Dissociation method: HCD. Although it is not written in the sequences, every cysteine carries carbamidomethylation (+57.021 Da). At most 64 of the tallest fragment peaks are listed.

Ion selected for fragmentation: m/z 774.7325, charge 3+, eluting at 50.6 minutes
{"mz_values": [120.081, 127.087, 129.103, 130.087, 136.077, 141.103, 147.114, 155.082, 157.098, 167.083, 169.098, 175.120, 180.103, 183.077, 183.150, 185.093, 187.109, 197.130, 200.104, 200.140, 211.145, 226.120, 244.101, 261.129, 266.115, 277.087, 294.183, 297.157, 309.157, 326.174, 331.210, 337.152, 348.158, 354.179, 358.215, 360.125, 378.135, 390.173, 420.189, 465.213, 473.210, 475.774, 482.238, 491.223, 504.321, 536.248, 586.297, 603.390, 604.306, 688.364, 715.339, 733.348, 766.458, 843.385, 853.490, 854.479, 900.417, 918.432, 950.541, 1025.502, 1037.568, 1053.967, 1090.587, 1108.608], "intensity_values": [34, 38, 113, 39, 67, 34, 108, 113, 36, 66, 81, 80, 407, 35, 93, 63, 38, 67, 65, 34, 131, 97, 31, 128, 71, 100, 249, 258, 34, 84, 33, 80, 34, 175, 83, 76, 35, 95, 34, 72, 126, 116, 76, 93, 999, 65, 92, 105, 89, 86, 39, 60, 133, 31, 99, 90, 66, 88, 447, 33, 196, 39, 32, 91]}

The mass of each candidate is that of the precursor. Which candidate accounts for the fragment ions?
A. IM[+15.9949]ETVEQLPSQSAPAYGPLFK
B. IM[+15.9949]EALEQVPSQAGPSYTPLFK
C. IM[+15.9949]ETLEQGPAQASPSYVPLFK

Chosen: C (IM[+15.9949]ETLEQGPAQASPSYVPLFK). Match counts for b and y ions: 6 for A, 5 for B and 16 for C.

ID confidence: 0.99
Peak assignments:
147.114: y1 +K
294.183: y2 +F
504.321: y4 +PL
603.390: y5 +V
766.458: y6 +Y
853.490: y7 +S
950.541: y8 +P
475.774: y8 2+
1037.568: y9 +S
1108.608: y10 +A
261.129: b2 +IM[+15.9949]
390.173: b3 +E
491.223: b4 +T
604.306: b5 +L
733.348: b6 +E
918.432: b8 +QG
129.103: y1-H2O
130.087: y1-NH3
197.130: b2-CH4SO
326.174: b3-CH4SO
473.210: b4-H2O
586.297: b5-H2O
715.339: b6-H2O
900.417: b8-H2O
127.087: int GP-CO
141.103: int PA-CO
155.082: int GP
157.098: int SP-CO
167.083: int SP-H2O
169.098: int PA
183.150: int PL-CO
185.093: int SP
200.104: int AQ
211.145: int PL
226.120: int GPA
277.087: int M[+15.9949]E
297.157: int PAQ
348.158: int PSY
354.179: int QGPA
358.215: int PLF
360.125: int M[+15.9949]ET-H2O
378.135: int M[+15.9949]ET
120.081: Imm-F
136.077: Imm-Y